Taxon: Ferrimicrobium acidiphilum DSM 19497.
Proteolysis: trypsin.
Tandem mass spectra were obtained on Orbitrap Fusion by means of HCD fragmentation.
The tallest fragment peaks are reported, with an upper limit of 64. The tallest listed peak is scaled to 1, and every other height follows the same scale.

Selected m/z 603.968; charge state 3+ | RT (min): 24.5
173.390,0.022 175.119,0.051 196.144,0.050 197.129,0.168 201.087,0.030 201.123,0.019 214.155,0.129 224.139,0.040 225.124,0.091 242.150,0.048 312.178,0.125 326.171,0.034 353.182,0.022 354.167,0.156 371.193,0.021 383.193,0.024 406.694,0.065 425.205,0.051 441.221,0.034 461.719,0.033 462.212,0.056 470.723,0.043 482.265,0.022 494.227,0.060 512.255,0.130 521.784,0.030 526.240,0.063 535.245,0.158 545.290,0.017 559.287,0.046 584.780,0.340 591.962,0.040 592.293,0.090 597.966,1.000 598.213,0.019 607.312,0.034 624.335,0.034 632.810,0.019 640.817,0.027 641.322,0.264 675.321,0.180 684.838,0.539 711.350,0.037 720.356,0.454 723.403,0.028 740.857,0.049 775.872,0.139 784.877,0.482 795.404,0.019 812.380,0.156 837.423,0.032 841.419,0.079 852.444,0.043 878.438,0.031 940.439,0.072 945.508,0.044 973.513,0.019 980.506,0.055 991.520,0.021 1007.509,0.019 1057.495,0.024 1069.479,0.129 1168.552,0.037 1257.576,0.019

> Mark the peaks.
175.119: y1
201.087: internal EA
201.123: internal SL
214.155: a2
224.139: b2-H2O
225.124: b2-NH3
242.150: b2
312.178: y2
353.182: b3-H2O
354.167: b3-NH3
371.193: b3
406.694: y6^2+
425.205: b4-NH3
441.221: y3
461.719: y7-H2O^2+
462.212: y7-NH3^2+
470.723: y7^2+
512.255: y4
526.240: y8-H2O^2+
535.245: y8^2+
559.287: b10-H2O^2+
584.780: y9^2+
597.966: precursor-H2O^3+
624.335: b6-H2O
632.810: y10-NH3^2+
640.817: b11-H2O^2+
641.322: y10^2+
675.321: y5
684.838: y11^2+
711.350: y12-H2O^2+
720.356: y12^2+
723.403: b7-H2O
740.857: b13-H2O^2+
775.872: y13-H2O^2+
784.877: y13^2+
812.380: y6
841.419: y14^2+
852.444: b8-H2O
940.439: y7
980.506: b9-H2O
1069.479: y8
1168.552: y9

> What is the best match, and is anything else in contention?
QLEASLVQ(+0.98)QHYAEHR, near certain

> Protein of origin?
Nucleoside diphosphate kinase (ndk, A0A0D8FYY3), residues 39 to 53.

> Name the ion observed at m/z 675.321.
The peak at m/z 675.321 is y5: the last 5 residues (YAEHR), charge 1+.